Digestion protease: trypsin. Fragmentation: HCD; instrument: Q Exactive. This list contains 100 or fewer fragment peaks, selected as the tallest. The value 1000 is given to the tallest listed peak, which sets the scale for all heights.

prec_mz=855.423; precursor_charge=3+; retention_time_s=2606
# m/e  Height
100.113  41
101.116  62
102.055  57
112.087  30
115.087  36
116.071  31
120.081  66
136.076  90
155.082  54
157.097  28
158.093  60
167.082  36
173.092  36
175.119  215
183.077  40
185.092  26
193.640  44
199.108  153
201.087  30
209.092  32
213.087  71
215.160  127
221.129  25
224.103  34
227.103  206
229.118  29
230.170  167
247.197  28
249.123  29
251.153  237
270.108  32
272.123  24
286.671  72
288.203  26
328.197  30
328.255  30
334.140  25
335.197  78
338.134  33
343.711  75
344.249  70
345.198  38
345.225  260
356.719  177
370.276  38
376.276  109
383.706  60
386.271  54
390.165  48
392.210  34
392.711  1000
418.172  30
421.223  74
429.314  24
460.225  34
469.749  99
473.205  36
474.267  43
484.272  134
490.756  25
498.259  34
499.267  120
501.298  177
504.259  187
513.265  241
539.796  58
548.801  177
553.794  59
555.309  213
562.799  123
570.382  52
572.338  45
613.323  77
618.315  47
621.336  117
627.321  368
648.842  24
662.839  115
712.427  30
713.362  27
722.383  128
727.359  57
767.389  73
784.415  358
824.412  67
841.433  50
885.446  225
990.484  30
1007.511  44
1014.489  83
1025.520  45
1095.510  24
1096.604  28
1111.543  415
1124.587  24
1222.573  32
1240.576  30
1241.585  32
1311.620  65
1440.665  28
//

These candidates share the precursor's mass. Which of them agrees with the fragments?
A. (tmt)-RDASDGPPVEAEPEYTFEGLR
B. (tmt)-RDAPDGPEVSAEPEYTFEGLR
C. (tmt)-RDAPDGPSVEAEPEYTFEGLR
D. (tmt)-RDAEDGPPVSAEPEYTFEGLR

C

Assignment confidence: 0.99
Ions assigned: b5++ at 392.71, y9+ at 1111.54, b10++ at 627.32, b5+ at 784.42, y3+ at 345.23, b8++ at 513.27, b2++ at 251.15, y7+ at 885.45, y1+ at 175.12, b3-NH3+ at 555.31, int(EP) at 227.10, b8-H2O++ at 504.26, b2+ at 501.30, tag ion at 230.17, int(EP-CO) at 199.11, b2-NH3+ at 484.27, y6+ at 722.38, b9++ at 562.80, y5+ at 621.34, b11++ at 662.84, b7++ at 469.75, imm. Y at 136.08, y8+ at 1014.49, b4++ at 335.20, b6++ at 421.22, b5-NH3+ at 767.39, b3++ at 286.67, int(PD) at 213.09, b6-NH3+ at 824.41, imm. F at 120.08, y11+ at 1311.62, y1-NH3+ at 158.09, b5-H2O++ at 383.71, b9-H2O++ at 553.79, b12++ at 727.36, imm. E at 102.06, int(GP) at 155.08, b1+ at 386.27, b6+ at 841.43, int(PEY) at 390.17, b10-H2O++ at 618.32, b3+ at 572.34, b8+ at 1025.52, b8-H2O+ at 1007.51, b1++ at 193.64, y4+ at 474.27, int(EA-H2O) at 183.08, int(EA-CO) at 173.09, int(PS-H2O) at 167.08, y10+ isotope at 1241.59, int(PDG) at 270.11, int(EP-H2O) at 209.09, y10-H2O+ at 1222.57, int(EA) at 201.09, y3-NH3+ at 328.20, y10+ at 1240.58, imm. R-NH3 at 112.09, int(TF) at 249.12, int(VE) at 229.12, y12+ at 1440.67, int(PS-CO) at 157.10, int(PS) at 185.09, y2+ at 288.20, int(TF-CO) at 221.13, int(FEG) at 334.14, b9+ at 1124.59